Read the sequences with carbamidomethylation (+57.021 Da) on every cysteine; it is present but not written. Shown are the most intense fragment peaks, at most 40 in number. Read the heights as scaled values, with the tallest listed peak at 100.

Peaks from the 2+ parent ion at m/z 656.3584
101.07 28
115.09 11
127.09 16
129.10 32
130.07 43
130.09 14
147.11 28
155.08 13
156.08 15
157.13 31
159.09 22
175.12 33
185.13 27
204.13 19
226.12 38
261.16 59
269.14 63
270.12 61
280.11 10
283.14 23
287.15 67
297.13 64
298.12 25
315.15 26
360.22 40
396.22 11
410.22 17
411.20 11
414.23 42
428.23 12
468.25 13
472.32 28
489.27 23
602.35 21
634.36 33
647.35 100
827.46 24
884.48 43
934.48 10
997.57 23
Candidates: {"QWLGPQLEVGGK": 0.99}
Chemical formula: C60H94N16O17
Theoretical neutral mass: 1310.6983 Da
Precursor mass error: +3.0 ppm
Share of listed intensity explained: 71%
Bonds covered: 9 of 11
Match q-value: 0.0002
Order not fixed by the main ion series: Q1-W2, P5-Q6
Fragment matches:
mz,ion
101.07,a1
127.09,int GP-CO
129.10,y1-H2O
130.09,y1-NH3
147.11,y1
155.08,int GP
159.09,Imm-W
204.13,y2
226.12,int PQ
261.16,y3
283.14,int GPQ
287.15,a2
297.13,b2-H2O
298.12,b2-NH3
315.15,b2
360.22,y4
396.22,int LGPQ
410.22,b3-H2O
411.20,b3-NH3
414.23,y8^2
428.23,b3
468.25,int PQLE
489.27,y5
602.35,y6
647.35,precursor-H2O^2
827.46,y8
884.48,y9
934.48,b8-H2O
997.57,y10

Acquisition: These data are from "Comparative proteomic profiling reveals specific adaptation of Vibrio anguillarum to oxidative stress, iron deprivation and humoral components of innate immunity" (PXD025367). Sample from Vibrio anguillarum. Proteolysis: trypsin. Fragmentation by HCD; spectra measured on Q Exactive.